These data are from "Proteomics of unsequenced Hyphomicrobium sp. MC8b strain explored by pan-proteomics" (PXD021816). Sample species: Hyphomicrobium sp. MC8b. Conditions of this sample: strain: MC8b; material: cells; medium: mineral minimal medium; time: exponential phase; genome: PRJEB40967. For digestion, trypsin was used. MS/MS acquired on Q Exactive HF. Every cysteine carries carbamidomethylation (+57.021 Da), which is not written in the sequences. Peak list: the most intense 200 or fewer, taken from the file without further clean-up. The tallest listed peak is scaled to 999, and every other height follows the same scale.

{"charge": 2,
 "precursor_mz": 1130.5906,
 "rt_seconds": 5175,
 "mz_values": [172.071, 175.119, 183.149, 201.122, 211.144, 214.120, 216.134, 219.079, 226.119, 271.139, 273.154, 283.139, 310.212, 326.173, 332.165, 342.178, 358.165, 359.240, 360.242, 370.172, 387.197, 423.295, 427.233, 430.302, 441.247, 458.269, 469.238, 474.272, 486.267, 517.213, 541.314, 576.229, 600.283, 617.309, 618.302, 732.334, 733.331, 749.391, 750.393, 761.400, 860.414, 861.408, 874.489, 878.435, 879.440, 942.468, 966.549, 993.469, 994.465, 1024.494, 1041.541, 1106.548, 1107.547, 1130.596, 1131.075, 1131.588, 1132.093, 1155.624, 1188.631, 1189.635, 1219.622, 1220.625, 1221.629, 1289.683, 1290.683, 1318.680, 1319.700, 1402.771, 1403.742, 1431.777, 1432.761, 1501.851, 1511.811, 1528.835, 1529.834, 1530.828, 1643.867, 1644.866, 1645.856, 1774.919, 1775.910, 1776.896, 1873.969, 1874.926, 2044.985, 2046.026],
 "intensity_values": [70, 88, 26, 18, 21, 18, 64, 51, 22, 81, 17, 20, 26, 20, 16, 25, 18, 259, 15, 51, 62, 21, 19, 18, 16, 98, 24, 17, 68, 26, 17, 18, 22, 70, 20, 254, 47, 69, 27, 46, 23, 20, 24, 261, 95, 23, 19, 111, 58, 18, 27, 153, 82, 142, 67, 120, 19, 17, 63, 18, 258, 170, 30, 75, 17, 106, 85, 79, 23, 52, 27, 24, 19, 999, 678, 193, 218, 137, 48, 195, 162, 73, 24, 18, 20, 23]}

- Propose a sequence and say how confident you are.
  SKGNVMDPLVLIDEFGADALR [0.99]

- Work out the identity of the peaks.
  y_1 +R = 175.12; y_3 +AL = 359.24; y_4 +D = 474.27; y_7 +FGA = 749.39; y_8 +E = 878.44; y_9 +D = 993.47; y_10 +I = 1106.55; y_11 +L = 1219.62; y_12 +V = 1318.68; y_13 +L = 1431.78; y_14 +P = 1528.84; y_15 +D = 1643.87; y_16 +M = 1774.92; y_17 +V = 1873.97; b_2 +SK = 216.13; b_3 +G = 273.15; b_4 +N = 387.20; b_5 +V = 486.27; b_6 +M = 617.31; b_7 +D = 732.33; b_9 +PL = 942.47; b_10 +V = 1041.54; y_8-18 = 860.41; y_14-17 = 1511.81; b_4-17 = 370.17; b_5-17 = 469.24; b_6-17 = 600.28; a_5 = 458.27; internal GN = 172.07; internal PL-28 = 183.15; internal PL = 211.14; internal NV = 214.12; internal GNV = 271.14; internal PLV = 310.21; internal DPL = 326.17; internal PLVL = 423.30; y_3 13C = 360.24; b_7 13C = 733.33; y_7 13C = 750.39; y_8 13C = 879.44; y_9 13C = 994.47; y_10 13C = 1107.55; y_11 13C = 1220.63; y_11 13C2 = 1221.63; y_14 13C = 1529.83; y_14 13C2 = 1530.83; y_15 13C = 1644.87; y_15 13C2 = 1645.86; y_16 13C = 1775.91

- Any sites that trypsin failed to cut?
  Missed after K2; count 1.

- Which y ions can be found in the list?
  y1, y3, y4, y7, y8, y9, y10, y11, y12, y13, y14, y15, y16 and y17.

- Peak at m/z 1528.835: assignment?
  Ion: y_14. m/z: 1528.835. Corresponds to the last 14 residues (PLVLIDEFGADALR), charge 1+.